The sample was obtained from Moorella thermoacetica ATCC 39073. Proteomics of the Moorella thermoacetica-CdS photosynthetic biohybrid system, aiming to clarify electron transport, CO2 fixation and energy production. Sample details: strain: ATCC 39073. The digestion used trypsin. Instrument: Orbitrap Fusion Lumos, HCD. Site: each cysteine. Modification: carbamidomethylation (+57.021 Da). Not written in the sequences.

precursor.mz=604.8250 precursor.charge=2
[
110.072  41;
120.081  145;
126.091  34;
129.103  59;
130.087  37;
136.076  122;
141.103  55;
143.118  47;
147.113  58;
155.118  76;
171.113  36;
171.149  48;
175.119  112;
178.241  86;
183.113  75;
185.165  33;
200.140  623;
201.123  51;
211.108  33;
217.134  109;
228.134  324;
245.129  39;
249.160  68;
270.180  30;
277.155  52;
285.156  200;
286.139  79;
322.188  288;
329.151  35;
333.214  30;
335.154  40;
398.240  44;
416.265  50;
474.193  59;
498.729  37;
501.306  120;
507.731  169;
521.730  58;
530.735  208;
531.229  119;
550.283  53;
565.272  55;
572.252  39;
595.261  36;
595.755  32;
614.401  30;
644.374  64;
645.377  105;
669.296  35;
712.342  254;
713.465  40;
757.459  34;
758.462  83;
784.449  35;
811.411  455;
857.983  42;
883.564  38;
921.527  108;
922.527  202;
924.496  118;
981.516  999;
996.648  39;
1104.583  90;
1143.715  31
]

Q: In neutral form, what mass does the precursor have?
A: Neutral mass = 2 × (m/z − 1.00728) = 1207.635 Da.

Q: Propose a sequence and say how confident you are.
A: NIGIVFQDFR - 0.99

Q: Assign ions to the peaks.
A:
immonium F 120.081
int. IG-CO 143.118
int. IG 171.113
y1 175.119
a2 200.140
b2-NH3 211.108
b2 228.134
int. GIV 270.180
b3 285.156
y2 322.188
b4 398.240
y4 565.272
b6 644.374
y5 712.342
y6 811.411
y7 924.496
y8 981.516

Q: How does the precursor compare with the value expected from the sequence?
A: Taking 604.8248 as the calculated m/z, the error equals +0.4 ppm.